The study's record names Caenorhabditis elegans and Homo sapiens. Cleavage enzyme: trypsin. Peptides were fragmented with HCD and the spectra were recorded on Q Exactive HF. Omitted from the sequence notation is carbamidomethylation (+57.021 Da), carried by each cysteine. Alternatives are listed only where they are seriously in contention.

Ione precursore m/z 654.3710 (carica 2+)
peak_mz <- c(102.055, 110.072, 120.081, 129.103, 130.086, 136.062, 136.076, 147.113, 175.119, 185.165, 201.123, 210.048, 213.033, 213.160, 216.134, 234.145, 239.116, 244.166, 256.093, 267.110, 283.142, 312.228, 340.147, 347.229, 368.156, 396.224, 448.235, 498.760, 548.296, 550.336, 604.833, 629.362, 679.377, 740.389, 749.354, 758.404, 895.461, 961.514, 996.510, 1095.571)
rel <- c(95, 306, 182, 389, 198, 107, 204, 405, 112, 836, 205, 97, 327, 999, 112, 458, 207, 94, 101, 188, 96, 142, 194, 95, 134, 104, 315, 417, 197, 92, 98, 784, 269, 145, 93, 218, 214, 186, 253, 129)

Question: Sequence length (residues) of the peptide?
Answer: The peptide has 12 residues.

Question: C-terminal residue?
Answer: K, that is, lysine.

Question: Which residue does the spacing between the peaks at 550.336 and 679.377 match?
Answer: Gap: 129.041 | Match: glutamate (E) | Residue mass: 129.043

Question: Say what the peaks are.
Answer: y1 (147.113), y2 (234.145), y3 (347.229), y6 (629.362), y7 (758.404), y8 (895.461), y8^2+ (448.235), y9 (996.510), y9^2+ (498.760), y10 (1095.571), y10^2+ (548.296), y11^2+ (604.833), b2 (213.160), b3 (312.228), b5 (550.336), b6 (679.377), b9 (961.514), y1-H2O (129.103), y1-NH3 (130.086), y2-H2O (216.134), y7-H2O (740.389), a2 (185.165), internal VT (201.123), internal TH (239.116), internal HE (267.110), internal PAN (283.142), internal THE (368.156), internal PANL (396.224), imm(E) (102.055), imm(H) (110.072)

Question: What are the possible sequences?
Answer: VLVTHEPANLSK
P(correct): 99%